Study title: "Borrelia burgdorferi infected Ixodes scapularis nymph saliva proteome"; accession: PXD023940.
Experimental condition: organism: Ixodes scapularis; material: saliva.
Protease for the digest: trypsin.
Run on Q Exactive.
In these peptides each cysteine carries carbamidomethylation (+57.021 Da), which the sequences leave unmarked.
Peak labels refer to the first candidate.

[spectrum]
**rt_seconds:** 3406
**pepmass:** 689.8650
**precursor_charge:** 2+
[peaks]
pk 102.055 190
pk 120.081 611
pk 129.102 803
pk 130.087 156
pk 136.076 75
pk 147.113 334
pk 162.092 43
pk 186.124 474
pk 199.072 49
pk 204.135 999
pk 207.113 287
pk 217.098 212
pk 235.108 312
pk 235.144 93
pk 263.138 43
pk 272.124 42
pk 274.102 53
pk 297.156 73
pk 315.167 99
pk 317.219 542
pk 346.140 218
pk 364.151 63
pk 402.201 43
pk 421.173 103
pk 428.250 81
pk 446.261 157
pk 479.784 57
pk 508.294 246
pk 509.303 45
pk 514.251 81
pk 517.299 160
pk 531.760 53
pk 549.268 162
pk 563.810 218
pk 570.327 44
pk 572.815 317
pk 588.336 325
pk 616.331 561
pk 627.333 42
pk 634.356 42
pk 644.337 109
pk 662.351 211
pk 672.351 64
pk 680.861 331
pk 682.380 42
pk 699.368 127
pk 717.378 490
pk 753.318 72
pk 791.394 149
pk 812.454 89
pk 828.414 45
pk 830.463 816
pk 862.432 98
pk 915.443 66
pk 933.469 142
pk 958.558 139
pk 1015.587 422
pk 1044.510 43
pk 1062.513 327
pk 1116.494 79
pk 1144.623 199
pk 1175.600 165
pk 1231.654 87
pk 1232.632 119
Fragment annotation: 204.135 = y2; 830.463 = y8; 129.102 = y1-H2O; 120.081 = F immonium; 616.331 = y12++; 317.219 = y3; 717.378 = y7; 186.124 = y2-H2O; 1015.587 = y10; 147.113 = y1; 680.861 = parent-H2O++; 1062.513 = b10; 588.336 = y6; 572.815 = y11++; 235.108 = b2; 207.113 = a2; 508.294 = y10++; 563.810 = y11-H2O++; 346.140 = b3-H2O; 217.098 = b2-H2O; 662.351 = b6; 1144.623 = y11; 102.055 = E immonium; 1175.600 = b11; 549.268 = b5; 517.299 = y5; 446.261 = y4; 130.087 = y1-NH3; 791.394 = b7; 933.469 = b9; 958.558 = y9; 699.368 = y7-H2O; 644.337 = b6-H2O; 421.173 = b4; 315.167 = internal-EGK; 862.432 = b8; 812.454 = y8-H2O; 1231.654 = y12; 428.250 = y4-H2O; 297.156 = internal-EGK-H2O; 364.151 = b3; 479.784 = y9++; 274.102 = internal-SEG; 531.760 = b10++; 570.327 = y6-H2O; 1044.510 = b10-H2O; 402.201 = internal-SEGK; 272.124 = internal-EAA; 634.356 = a6
Peptide matches:
* FSEGKLEAAELGK, probability 0.99
Chemical formula: C61H99N15O21 | Calculated mass: 1377.7140 Da | Precursor error: +1.1 ppm | Explained intensity: 93% | Bond coverage: 12 of 12 | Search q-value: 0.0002 | Protein match: Hemelipoglycoprotein, putative (IscW_ISCW021709, B7Q406)